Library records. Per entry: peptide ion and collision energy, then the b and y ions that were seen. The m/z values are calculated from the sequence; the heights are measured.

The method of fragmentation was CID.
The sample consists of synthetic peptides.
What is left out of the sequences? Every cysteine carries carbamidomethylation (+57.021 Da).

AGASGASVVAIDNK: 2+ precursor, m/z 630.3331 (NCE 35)
200.103, 2 b3
261.156, 27 y2
287.135, 7 b4
344.156, 6 b5
376.183, 85 y3
415.194, 19 b6
423.240, 1 y8(2+)
458.759, 1 y9(2+)
487.269, 1 y10(2+)
489.267, 50 y4
502.226, 10 b7
530.785, 8 y11(2+)
560.304, 83 y5
566.304, 17 y12(2+)
594.815, 5 y13(2+)
601.294, 27 b8
659.372, 100 y6
700.362, 37 b9
758.441, 38 y7
771.400, 30 b10
845.473, 86 y8
884.484, 55 b11
916.510, 26 y9
973.531, 47 y10
999.511, 23 b12
1060.563, 21 y11
1113.553, 6 b13
1131.600, 1 y12
1188.622, 1 y13

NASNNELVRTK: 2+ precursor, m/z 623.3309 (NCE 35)
186.087, 6 b2
248.160, 6 y2
273.119, 3 b3
373.232, 1 y6(2+)
387.162, 7 b4
404.262, 58 y3
430.253, 5 y7(2+)
487.275, 12 y8(2+)
499.754, 5 b9(2+)
501.205, 7 b5
503.330, 28 y4
530.791, 100 y9(2+)
550.278, 8 b10(2+)
566.309, 43 y10(2+)
616.414, 40 y5
630.248, 4 b6
743.332, 7 b7
745.457, 18 y6
842.400, 11 b8
859.500, 27 y7
973.543, 25 y8
998.501, 18 b9
1060.575, 36 y9
1099.549, 14 b10

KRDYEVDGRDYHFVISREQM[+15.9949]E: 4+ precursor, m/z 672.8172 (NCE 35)
231.450, 1 b5(3+)
282.150, 1 b4(2+)
285.203, 1 b2
295.096, 3 y2
346.672, 1 b5(2+)
396.206, 1 b6(2+)
398.169, 1 y6(2+)
400.230, 1 b3
412.199, 1 b10(3+)
423.154, 1 y3
431.208, 1 y10(3+)
453.719, 1 b7(2+)
454.711, 3 y7(2+)
466.553, 1 b11(3+)
482.230, 1 b8(2+)
485.563, 1 y11(3+)
504.245, 3 y8(2+)
512.239, 41 b12(3+)
552.197, 18 y4
560.281, 2 b9(2+)
563.294, 3 b4
575.939, 1 y13(3+)
577.779, 4 y9(2+)
594.946, 100 y14(3+)
617.794, 30 b10(2+)
631.980, 20 b15(3+)
633.288, 4 y15(3+)
646.309, 3 y10(2+)
660.990, 6 b16(3+)
666.311, 1 y16(3+)
692.336, 6 b5
699.326, 8 b11(2+)
708.298, 4 y5
709.325, 2 y17(3+)
727.840, 21 y11(2+)
756.038, 9 b18(3+)
763.680, 2 y18(3+)
767.855, 71 b12(2+)
785.354, 2 y12(2+)
791.405, 1 b6
795.330, 21 y6
798.724, 22 b19(3+)
841.390, 13 b13(2+)
847.736, 17 b20(3+)
854.056, 8 y20(3+)
863.404, 2 y13(2+)
890.924, 6 b14(2+)
906.432, 27 b7
908.414, 43 y7
947.466, 2 b15(2+)
949.429, 1 y15(2+)
963.453, 1 b8
998.963, 1 y16(2+)
1007.483, 15 y8
1063.484, 1 y17(2+)
1119.554, 1 b9
1133.554, 1 b18(2+)
1154.551, 4 y9
1197.583, 1 b19(2+)
1234.581, 1 b10

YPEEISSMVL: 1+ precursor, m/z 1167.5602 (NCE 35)
362.211, 1 y3
390.166, 2 b3
449.243, 1 y4
519.209, 9 b4
536.275, 1 y5
632.293, 21 b5
649.359, 2 y6
719.325, 14 b6
778.401, 3 y7
806.357, 12 b7
907.444, 3 y8
937.397, 40 b8
1004.497, 2 y9
1036.466, 100 b9

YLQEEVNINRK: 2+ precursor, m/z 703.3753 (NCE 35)
277.155, 14 b2
303.214, 11 y2
372.230, 2 y6(2+)
405.213, 20 b3
417.257, 35 y3
436.751, 3 y7(2+)
501.272, 8 y8(2+)
530.341, 29 y4
534.256, 13 b4
565.302, 95 y9(2+)
621.844, 50 y10(2+)
630.323, 6 b10(2+)
644.384, 100 y5
663.298, 21 b5
743.452, 84 y6
762.367, 15 b6
872.495, 79 y7
876.410, 11 b7
989.494, 15 b8
1001.537, 95 y8
1103.537, 6 b9
1129.596, 46 y9
1242.680, 3 y10
1259.638, 9 b10

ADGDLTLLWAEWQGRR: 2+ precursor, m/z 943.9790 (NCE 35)
331.220, 1 y2
359.120, 1 b4
388.242, 1 y3
472.204, 1 b5
516.300, 1 y4
544.773, 1 y8(2+)
573.251, 1 b6
601.315, 1 y9(2+)
657.857, 2 y10(2+)
686.336, 1 b7
702.379, 5 y5
708.381, 2 y11(2+)
764.923, 49 y12(2+)
799.420, 2 b8
822.436, 1 y13(2+)
831.422, 1 y6
850.947, 100 y14(2+)
902.459, 2 y7
908.460, 1 y15(2+)
985.499, 1 b9
1056.536, 1 b10
1088.538, 2 y8
1185.579, 3 b11
1201.623, 1 y9
1314.707, 1 y10
1371.658, 1 b12
1415.754, 1 y11
1499.717, 1 b13
1528.838, 1 y12
1556.738, 1 b14
1643.865, 1 y13
1700.887, 1 y14
1712.839, 2 b15